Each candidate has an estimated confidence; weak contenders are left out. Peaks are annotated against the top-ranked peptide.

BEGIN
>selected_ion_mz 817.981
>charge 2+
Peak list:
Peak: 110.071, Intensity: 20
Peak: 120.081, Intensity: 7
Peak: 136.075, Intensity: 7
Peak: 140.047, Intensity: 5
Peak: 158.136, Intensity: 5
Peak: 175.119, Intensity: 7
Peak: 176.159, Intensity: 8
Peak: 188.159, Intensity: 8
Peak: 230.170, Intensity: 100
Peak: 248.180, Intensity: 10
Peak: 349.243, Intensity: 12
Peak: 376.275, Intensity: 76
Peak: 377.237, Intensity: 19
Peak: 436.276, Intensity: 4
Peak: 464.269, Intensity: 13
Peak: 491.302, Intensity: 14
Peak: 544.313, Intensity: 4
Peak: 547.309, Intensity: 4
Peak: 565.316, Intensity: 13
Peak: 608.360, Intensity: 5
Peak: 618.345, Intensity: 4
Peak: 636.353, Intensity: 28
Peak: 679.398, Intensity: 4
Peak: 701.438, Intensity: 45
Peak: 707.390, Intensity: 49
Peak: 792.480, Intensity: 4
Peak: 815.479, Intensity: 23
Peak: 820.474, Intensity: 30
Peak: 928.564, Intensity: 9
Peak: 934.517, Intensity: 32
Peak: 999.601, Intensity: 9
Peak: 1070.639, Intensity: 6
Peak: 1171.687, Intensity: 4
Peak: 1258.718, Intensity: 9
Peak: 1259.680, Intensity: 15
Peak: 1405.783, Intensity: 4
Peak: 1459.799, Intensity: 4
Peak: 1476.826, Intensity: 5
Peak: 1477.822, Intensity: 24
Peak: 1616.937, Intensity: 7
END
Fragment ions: 230.170 is cleaved tag | 376.275 is y1 | 707.390 is b5 | 701.438 is y4 | 934.517 is b7 | 820.474 is b6 | 636.353 is b4 | 815.479 is y5 | 377.237 is b1 | 1259.680 is b10 | 491.302 is y2 | 464.269 is b2 | 565.316 is b3 | 349.243 is a1 | 928.564 is y6 | 1258.718 is y10 | 999.601 is y7 | 120.081 is F immonium | 1070.639 is y8 | 608.360 is a4 | 679.398 is a5 | 547.309 is b3-H2O | 618.345 is b4-H2O | 792.480 is a6 | 1171.687 is y9 | 436.276 is a2
Plausible peptides:
  [+229.1629]-FSTAAINPLDK[+229.1629] (99%)
Formula: C69[13C]8H125N15[15N]2O21
Calculated monoisotopic mass: 1633.9445 Da
Share of listed intensity explained: 82%
Backbone bonds with an ion: 9 of 10
From protein: MAPEG family protein (NEMVEDRAFT_v1g238109, A7RGN0)
Residues: 81-91
Taxon: Nematostella vectensis
Observed mass: 1633.947 Da
Order not shown by the fragments: P8-L9

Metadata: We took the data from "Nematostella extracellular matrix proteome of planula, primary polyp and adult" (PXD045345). Sample species: Nematostella vectensis. Conditions of this sample: material: decellularized mesoglea (extracellular matrix). Proteins were subjected to digestion with trypsin. Analysis was carried out on Q Exactive.